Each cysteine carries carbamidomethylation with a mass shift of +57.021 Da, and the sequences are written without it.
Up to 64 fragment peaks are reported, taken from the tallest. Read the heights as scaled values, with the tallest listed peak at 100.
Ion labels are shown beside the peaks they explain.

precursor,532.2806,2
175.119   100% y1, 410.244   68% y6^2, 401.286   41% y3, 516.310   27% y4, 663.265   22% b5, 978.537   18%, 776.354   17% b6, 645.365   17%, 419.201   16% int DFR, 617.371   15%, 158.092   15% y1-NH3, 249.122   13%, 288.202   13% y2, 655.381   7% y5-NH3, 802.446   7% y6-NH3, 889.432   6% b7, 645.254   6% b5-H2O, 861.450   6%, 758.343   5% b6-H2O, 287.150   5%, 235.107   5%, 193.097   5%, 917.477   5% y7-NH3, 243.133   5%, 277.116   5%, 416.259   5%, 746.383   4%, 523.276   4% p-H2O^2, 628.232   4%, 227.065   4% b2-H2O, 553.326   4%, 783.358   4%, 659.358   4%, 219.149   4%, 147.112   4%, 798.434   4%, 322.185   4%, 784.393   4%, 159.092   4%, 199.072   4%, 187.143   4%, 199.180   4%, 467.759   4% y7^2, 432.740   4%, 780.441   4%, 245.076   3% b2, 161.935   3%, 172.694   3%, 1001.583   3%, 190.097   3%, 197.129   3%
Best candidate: EDFRDLIR (prob. 0.99)
Modifications: none
Theoretical neutral mass: 1062.5458 Da
Matched intensity: 68%
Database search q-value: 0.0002
Source protein: NEDD8-activating enzyme E1 regulatory subunit (NAE1, Q13564)
Residues: 241-248
Order not shown by the fragments: F3-R4

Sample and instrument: The sample was taken from Homo sapiens. The sample: material: primary meningeal cells; extract: tryptic digest, total proteome. Protease for the digest: trypsin. Measurements were performed with Q Exactive HF as the instrument.